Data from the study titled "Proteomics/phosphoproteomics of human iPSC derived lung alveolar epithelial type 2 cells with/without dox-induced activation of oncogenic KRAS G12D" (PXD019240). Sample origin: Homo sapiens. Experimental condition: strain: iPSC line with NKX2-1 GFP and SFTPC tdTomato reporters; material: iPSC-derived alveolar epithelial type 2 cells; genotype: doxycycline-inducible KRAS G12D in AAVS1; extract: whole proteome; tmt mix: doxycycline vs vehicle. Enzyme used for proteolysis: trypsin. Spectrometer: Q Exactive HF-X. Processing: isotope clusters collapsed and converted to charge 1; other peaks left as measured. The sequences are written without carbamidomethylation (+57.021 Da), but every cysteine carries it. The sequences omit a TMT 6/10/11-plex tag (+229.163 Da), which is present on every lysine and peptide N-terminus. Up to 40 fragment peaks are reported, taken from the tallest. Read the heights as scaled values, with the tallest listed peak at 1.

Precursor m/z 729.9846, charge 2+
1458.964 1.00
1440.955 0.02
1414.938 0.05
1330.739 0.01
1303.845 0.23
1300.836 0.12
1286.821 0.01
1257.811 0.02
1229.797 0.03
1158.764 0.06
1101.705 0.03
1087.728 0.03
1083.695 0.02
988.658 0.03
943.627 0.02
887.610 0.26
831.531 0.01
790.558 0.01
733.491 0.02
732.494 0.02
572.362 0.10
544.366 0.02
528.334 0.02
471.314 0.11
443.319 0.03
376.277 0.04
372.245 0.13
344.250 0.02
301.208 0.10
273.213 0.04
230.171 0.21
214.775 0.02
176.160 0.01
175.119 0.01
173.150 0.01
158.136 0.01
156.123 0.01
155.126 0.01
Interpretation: AAVTPGKK (99%)
Mods: only the fixed ones
Molecular formula: C58[13C]12H122N13[15N]3O16
Precursor mass error: +0.6 ppm
Cleavages seen: 6 of 7
From protein: Nucleolin (NCL, P19338)
Position in protein: 81-88
Order not shown by the fragments: G6-K7
Marked peaks:
1458.964 1.00 prec
1440.955 0.02 ?
1414.938 0.05 ?
1330.739 0.01 ?
1303.845 0.23 ?
1300.836 0.12 ?
1286.821 0.01 ?
1257.811 0.02 ?
1229.797 0.03 ?
1158.764 0.06 y7
1101.705 0.03 ?
1087.728 0.03 y6
1083.695 0.02 b7
988.658 0.03 y5
943.627 0.02 ?
887.610 0.26 y4
831.531 0.01 ?
790.558 0.01 y3
733.491 0.02 ?
732.494 0.02 ?
572.362 0.10 b4
544.366 0.02 y6^2+
528.334 0.02 ?
471.314 0.11 b3
443.319 0.03 a3
376.277 0.04 y1
372.245 0.13 b2
344.250 0.02 a2
301.208 0.10 b1
273.213 0.04 a1
230.171 0.21 tag ion
214.775 0.02 ?
176.160 0.01 ?
175.119 0.01 ?
173.150 0.01 ?
158.136 0.01 ?
156.123 0.01 ?
155.126 0.01 ?